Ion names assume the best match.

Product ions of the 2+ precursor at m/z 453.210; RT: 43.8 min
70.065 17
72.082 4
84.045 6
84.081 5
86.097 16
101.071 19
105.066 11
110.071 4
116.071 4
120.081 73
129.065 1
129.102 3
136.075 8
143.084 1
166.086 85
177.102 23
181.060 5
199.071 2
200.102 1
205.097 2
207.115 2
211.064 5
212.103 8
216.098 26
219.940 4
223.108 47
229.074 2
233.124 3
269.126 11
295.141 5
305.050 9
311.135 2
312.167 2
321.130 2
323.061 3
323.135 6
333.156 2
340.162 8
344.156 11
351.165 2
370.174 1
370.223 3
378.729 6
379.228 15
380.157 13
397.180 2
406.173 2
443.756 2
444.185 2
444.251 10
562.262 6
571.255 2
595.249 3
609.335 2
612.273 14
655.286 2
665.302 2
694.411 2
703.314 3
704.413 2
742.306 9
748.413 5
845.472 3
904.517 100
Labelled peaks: 166.086 is y1 +F | 223.108 is y2 +G | 351.165 is y4 +GA | 562.262 is y6 +PN | 216.098 is b2 +SQ | 344.156 is b3 +Q | 612.273 is b6 +PNG | 205.097 is y2-H2O | 333.156 is y4-H2O | 199.071 is b2-NH3 | 595.249 is b6-NH3 | 665.302 is b7-H2O | 129.065 is int(GA) | 212.103 is int(PN) | 269.126 is int(PNG) | 340.162 is int(QPN) | 397.180 is int(QPNG) | 70.065 is imm P | 84.045 is imm Q-NH3 | 101.071 is imm Q | 120.081 is imm F
ID: SQQPNGAGF, probability 99%
Modified residues: none
Molecular formula: C38H56N12O14
Bonds covered: 6 of 8
Source protein: Arf-GAP domain and FG repeat-containing protein 1 (AGFG1, P52594)
Protein positions: 508-516
Species: Homo sapiens
Observed mass: 904.405 Da
Residues whose order the peaks leave open: S1-Q2, P4-N5

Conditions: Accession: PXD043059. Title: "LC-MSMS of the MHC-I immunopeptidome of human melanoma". Organism: Homo sapiens. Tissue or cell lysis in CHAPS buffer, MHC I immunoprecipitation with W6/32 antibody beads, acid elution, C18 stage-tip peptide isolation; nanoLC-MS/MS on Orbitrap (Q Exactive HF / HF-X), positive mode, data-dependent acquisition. Recorded for this sample: extract: MHC class I immunoprecipitated peptides. These peptides were analyzed without prior protease digestion.